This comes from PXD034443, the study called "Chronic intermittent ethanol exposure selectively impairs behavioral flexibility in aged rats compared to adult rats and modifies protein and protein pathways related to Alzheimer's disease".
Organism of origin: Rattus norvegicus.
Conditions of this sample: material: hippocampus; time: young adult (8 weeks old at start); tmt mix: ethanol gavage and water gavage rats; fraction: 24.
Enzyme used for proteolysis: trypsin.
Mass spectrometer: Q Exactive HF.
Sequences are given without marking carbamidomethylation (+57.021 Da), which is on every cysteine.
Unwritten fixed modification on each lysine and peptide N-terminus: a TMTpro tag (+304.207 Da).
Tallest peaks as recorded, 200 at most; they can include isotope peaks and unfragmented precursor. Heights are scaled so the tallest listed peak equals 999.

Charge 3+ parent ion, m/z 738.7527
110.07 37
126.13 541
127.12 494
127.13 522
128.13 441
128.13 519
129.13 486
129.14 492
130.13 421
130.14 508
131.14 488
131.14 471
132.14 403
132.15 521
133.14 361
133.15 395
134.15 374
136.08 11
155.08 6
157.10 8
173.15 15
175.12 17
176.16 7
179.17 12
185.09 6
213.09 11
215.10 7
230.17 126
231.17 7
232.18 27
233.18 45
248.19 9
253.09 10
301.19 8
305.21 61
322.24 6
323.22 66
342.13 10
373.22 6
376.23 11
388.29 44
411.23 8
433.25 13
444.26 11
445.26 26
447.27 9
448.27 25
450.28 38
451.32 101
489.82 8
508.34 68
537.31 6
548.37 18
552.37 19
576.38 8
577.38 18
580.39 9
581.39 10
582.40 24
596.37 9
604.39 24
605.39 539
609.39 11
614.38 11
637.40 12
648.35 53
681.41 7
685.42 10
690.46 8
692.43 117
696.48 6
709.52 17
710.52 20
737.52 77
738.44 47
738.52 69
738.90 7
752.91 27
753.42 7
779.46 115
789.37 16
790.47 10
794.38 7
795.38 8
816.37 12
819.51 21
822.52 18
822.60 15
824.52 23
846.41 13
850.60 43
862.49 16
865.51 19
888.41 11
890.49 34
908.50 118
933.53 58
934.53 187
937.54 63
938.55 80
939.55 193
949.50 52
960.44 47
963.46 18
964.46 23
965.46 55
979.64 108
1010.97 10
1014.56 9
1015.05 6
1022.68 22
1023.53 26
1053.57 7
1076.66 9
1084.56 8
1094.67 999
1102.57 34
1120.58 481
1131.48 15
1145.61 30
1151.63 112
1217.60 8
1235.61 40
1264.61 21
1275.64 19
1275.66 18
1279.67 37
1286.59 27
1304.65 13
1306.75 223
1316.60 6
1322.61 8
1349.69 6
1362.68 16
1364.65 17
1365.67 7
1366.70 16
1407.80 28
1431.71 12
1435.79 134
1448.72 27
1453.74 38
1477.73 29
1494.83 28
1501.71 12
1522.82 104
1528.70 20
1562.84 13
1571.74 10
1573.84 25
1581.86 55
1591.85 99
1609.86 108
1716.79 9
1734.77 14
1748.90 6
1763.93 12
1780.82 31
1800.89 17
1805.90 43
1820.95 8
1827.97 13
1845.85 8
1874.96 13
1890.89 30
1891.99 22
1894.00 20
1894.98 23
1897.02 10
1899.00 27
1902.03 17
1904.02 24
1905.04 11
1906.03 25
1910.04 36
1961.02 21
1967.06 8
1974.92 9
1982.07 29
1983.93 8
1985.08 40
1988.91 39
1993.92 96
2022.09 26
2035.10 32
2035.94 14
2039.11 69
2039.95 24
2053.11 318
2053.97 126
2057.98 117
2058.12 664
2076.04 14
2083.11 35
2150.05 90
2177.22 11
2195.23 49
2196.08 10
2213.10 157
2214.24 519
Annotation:
126.13 → tag reporter
127.12 → tag reporter
127.13 → tag reporter
128.13 → tag reporter
128.13 → tag reporter
129.13 → tag reporter
129.14 → tag reporter
130.13 → tag reporter
130.14 → tag reporter
131.14 → tag reporter
131.14 → tag reporter
132.14 → tag reporter
132.15 → tag reporter
133.14 → tag reporter
133.15 → tag reporter
134.15 → tag reporter
155.08 → int PG
157.10 → int SP-CO
185.09 → int SP
213.09 → int DP
305.21 → intact tag
342.13 → int EDP
451.32 → y1
508.34 → y2
596.37 → b5^2+
605.39 → y3
692.43 → y4
709.52 → a1
752.91 → b8-H2O^2+
779.46 → y5
822.60 → a2
850.60 → b2
890.49 → y6-H2O
908.50 → y6
979.64 → b3
1023.53 → y7
1076.66 → b4-H2O
1094.67 → b4
1102.57 → y8-H2O
1120.58 → y8
1217.60 → y9-H2O
1235.61 → y9
1306.75 → b6
1364.65 → y10
1407.80 → a7
1435.79 → b7
1477.73 → y11
1494.83 → a8
1522.82 → b8
1581.86 → a9
1591.85 → b9-H2O
1609.86 → b9
1763.93 → b11
2214.24 → precursor
ID: KLEDPDESSPGK
Posterior probability: 0.99
PTMs: only the fixed ones
Molecular formula: C78[13C]21H163N17[15N]6O32
Calculated mass: 2213.2361 Da
Precursor mass error: +0.1 ppm
Intensity explained: 70%
Backbone bonds with an ion: 11 of 11
Observed mass: 2213.236 Da
Residues whose order the peaks leave open: none